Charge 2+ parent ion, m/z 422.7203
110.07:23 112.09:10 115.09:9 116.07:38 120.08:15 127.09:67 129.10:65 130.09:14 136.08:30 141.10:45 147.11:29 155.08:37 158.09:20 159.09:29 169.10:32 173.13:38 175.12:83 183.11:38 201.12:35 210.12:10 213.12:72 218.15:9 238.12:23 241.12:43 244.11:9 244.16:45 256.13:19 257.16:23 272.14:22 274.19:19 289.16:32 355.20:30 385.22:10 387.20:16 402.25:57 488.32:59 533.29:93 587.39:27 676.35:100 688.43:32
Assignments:
m/z 175.12: y1
m/z 289.16: y3
m/z 402.25: y4
m/z 533.29: y5
m/z 676.35: y6
m/z 387.20: y7 2+
m/z 169.10: b2
m/z 158.09: y1-NH3
m/z 272.14: y3-NH3
m/z 385.22: y4-NH3
m/z 141.10: a2
m/z 112.09: imm(R-NH3)
Shortlist:
1. APE(me)MLGGR: 90%
Formula: C35H61N11O11S; Theoretical neutral mass: 843.4273 Da; Error: -1.4 ppm; Bond coverage: 6 of 7; Source protein: Bifunctional purine biosynthesis protein (ad-5, Q7SDI1); Organism: Neurospora crassa; Observed mass: 843.426 Da

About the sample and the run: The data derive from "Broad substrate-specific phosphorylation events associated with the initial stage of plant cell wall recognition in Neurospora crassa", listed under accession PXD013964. The analysed material came from Neurospora crassa. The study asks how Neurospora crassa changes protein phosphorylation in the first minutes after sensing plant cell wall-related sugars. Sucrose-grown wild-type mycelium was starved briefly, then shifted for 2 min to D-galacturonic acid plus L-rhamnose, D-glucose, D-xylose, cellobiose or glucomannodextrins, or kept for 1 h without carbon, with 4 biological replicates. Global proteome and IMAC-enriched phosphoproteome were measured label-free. Protease: trypsin. The peptides were measured on Q Exactive.